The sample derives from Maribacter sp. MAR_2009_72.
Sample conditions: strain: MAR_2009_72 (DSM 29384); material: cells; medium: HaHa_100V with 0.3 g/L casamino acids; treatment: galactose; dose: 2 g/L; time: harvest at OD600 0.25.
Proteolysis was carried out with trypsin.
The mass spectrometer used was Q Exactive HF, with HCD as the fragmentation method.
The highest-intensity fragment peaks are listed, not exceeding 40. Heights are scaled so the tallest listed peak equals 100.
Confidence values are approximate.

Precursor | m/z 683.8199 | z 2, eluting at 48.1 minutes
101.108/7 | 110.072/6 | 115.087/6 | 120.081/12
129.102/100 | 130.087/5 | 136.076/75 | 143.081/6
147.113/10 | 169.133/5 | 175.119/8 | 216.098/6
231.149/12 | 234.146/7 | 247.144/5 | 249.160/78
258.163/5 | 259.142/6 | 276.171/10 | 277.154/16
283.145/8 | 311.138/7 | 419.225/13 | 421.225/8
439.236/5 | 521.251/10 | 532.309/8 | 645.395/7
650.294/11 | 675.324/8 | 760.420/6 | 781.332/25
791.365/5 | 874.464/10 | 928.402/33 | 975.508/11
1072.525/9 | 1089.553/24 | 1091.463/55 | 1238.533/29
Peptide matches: {"KFYFMEMNTR": 0.99}
Modified residues: none
Elemental formula: C62H91N15O16S2
Calculated monoisotopic mass: 1365.6210 Da
Error: +3.1 ppm
Matched intensity: 47%
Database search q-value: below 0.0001
Order not fixed by the main ion series: M7-N8
Labelled peaks: 101.108 a1; 120.081 immonium F; 136.076 immonium Y; 175.119 y1; 216.098 int. NT; 258.163 b2-H2O; 259.142 b2-NH3; 276.171 b2; 283.145 int. FY-CO; 311.138 int. FY; 421.225 b3-H2O; 439.236 b3; 521.251 y4; 650.294 y5; 781.332 y6; 928.402 y7; 1091.463 b8; 1238.533 y9